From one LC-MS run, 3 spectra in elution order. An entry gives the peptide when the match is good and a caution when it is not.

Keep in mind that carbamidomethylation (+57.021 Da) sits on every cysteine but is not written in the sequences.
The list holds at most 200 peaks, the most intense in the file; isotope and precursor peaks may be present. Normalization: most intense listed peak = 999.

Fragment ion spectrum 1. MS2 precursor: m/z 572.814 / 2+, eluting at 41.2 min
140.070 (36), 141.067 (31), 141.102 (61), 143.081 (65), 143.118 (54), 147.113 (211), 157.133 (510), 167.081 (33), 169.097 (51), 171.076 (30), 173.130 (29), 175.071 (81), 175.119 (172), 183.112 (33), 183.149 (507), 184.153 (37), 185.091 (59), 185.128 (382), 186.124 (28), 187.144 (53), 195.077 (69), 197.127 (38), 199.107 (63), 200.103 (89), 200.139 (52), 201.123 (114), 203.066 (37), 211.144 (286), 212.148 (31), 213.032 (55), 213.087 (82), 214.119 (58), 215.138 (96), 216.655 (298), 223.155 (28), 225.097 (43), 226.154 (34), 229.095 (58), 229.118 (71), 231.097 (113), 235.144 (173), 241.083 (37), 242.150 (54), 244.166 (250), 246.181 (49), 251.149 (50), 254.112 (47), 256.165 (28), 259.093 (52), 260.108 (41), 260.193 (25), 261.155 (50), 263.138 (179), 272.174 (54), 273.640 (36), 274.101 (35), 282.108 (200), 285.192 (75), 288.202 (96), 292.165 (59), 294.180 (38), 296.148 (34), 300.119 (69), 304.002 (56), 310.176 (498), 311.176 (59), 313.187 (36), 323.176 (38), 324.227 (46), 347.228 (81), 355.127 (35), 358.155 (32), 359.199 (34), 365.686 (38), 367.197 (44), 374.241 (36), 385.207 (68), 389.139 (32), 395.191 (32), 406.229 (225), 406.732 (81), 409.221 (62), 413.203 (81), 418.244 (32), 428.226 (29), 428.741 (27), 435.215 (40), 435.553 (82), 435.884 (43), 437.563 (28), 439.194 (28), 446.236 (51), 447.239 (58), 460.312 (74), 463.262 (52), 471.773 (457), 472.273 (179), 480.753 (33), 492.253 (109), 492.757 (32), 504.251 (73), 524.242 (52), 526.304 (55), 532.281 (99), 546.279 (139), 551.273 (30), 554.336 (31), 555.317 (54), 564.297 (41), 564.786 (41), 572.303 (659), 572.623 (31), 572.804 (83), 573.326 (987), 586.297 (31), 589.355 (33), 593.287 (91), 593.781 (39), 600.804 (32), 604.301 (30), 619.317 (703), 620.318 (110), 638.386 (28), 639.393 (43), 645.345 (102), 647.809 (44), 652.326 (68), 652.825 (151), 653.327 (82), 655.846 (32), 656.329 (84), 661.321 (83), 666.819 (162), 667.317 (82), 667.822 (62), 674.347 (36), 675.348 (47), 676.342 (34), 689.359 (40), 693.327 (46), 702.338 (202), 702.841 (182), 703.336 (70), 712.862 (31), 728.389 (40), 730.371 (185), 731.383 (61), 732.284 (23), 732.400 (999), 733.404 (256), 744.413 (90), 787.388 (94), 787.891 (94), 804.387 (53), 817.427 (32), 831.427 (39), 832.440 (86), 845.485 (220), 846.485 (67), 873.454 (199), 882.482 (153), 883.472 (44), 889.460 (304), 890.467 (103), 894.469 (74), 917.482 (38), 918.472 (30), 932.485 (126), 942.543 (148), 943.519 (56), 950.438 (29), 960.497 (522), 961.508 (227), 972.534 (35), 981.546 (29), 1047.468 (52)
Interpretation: ALAGNEELTVK [0.99]
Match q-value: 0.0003
Protein: Endoplasmin (HSP90B1, Q95M18)
Protein's organism: Bos taurus
Neutral mass: 1143.613 Da
Residues whose order the peaks leave open: A1-L2, N5-E6
Ion assignments: [(147.113, "y1"), (157.133, "a2"), (185.128, "b2"), (246.181, "y2"), (256.165, "b3"), (285.192, "a4"), (313.187, "b4"), (347.228, "y3"), (409.221, "b5-H2O"), (460.312, "y4"), (480.753, "y9²⁺"), (564.297, "p-NH3²⁺"), (589.355, "y5"), (832.440, "y7"), (889.460, "y8"), (890.467, "y8 13C"), (960.497, "y9"), (961.508, "y9 13C")]

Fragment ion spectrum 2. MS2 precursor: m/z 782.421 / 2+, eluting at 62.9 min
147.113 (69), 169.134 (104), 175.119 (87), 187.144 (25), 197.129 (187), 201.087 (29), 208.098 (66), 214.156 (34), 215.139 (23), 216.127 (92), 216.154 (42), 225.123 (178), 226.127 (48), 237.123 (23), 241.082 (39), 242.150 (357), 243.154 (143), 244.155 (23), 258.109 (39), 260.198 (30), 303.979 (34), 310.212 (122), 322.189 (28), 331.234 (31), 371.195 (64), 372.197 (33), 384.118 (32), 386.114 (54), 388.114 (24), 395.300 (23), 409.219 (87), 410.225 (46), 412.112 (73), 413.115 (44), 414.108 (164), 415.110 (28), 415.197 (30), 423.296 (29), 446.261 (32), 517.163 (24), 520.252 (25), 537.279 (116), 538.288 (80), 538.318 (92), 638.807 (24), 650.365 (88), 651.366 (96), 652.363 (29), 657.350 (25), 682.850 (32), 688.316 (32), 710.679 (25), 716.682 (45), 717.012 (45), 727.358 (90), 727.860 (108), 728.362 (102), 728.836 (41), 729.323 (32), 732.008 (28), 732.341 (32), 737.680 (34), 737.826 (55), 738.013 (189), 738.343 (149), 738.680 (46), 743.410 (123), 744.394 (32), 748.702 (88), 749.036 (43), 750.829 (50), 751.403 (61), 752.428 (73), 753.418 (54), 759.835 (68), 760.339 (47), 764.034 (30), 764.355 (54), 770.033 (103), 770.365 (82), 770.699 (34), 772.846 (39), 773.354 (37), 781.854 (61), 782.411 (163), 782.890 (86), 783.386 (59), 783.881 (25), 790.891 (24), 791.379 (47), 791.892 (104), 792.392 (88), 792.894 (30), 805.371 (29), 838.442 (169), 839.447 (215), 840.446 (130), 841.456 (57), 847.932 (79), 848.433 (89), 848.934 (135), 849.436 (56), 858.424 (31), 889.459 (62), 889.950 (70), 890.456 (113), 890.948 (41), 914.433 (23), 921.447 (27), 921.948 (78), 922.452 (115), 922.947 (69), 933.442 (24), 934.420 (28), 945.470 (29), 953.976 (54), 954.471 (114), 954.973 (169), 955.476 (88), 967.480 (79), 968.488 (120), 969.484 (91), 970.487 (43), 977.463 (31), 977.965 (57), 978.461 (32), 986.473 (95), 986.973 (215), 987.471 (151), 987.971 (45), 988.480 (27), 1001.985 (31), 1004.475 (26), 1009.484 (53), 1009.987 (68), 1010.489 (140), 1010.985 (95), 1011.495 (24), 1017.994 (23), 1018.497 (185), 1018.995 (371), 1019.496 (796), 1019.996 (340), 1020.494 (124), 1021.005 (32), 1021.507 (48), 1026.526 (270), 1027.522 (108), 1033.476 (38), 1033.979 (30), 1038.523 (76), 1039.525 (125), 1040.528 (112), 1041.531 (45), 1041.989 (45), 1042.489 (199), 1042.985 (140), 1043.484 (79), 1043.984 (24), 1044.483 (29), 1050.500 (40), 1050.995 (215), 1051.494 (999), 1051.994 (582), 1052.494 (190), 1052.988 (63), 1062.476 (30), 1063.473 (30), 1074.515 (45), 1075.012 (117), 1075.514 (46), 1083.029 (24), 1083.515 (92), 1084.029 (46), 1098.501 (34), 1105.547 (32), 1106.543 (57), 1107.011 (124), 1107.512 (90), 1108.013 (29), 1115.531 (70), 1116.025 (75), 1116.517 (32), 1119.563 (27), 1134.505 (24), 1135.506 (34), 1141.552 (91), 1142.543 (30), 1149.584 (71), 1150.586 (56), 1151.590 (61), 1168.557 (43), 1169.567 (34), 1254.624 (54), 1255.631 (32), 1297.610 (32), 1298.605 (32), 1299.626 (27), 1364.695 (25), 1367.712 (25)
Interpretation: PVILDPADPTGNVAGK [0.45]
Neutral mass: 1562.827 Da
Ion assignments: [(147.113, "y1"), (169.134, "a2"), (197.129, "b2"), (310.212, "b3"), (395.300, "a4"), (423.296, "b4"), (538.318, "b5"), (743.410, "y8"), (858.424, "y9"), (1009.484, "y11-NH3"), (1026.526, "y11"), (1027.522, "y11 13C"), (1141.552, "y12"), (1254.624, "y13"), (1255.631, "y13 13C"), (1367.712, "y14")]

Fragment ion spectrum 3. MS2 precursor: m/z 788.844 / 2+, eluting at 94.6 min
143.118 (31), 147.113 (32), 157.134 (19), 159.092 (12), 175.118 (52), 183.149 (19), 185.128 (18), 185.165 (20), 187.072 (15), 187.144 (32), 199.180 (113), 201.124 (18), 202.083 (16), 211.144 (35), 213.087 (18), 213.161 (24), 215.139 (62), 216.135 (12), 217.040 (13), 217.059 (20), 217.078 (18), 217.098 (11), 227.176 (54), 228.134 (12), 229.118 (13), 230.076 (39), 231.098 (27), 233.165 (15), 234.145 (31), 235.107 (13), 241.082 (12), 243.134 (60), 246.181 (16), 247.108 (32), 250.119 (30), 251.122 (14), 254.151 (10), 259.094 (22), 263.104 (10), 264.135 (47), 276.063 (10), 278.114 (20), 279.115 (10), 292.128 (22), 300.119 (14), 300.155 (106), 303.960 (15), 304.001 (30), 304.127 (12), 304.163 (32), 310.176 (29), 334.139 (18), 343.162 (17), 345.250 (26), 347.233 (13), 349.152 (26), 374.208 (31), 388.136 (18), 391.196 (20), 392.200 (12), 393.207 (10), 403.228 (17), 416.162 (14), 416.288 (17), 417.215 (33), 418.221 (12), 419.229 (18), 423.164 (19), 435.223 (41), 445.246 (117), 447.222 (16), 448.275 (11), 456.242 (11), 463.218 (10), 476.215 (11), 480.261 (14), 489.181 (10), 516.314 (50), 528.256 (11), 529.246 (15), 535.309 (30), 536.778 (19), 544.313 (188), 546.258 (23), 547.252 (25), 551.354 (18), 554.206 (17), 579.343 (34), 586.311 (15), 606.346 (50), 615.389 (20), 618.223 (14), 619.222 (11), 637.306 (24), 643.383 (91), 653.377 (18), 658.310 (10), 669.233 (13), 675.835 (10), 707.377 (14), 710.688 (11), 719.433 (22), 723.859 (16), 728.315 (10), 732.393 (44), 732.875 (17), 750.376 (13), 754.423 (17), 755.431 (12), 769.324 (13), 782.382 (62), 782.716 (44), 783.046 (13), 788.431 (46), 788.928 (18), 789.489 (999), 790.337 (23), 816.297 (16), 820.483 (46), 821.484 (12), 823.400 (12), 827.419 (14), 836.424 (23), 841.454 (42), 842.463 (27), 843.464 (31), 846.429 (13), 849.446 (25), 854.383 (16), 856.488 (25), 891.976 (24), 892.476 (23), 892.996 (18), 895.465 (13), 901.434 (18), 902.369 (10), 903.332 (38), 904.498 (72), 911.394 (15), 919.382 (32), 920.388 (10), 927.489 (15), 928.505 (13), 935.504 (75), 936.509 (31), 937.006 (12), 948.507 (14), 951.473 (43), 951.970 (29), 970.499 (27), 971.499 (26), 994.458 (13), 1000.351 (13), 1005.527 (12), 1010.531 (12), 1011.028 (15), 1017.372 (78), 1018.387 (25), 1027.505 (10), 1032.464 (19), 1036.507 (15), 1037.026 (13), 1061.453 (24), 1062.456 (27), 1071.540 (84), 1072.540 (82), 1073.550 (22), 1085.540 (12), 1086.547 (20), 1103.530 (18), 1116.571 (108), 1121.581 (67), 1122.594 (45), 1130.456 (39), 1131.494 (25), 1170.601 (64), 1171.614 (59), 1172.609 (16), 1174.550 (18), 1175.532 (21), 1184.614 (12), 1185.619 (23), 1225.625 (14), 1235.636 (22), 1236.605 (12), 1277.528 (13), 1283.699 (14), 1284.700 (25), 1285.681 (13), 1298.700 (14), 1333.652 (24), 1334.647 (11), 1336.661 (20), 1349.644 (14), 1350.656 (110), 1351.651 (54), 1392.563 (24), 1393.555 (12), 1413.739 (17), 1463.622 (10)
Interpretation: not identified
Neutral mass: 1575.673 Da

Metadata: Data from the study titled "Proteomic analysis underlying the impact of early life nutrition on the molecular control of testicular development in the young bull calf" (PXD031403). The sample was prepared from Bos taurus. Sample details: material: testes parenchyma. Cleaved with trypsin. Acquisition details: instrument Q Exactive, fragmentation HCD.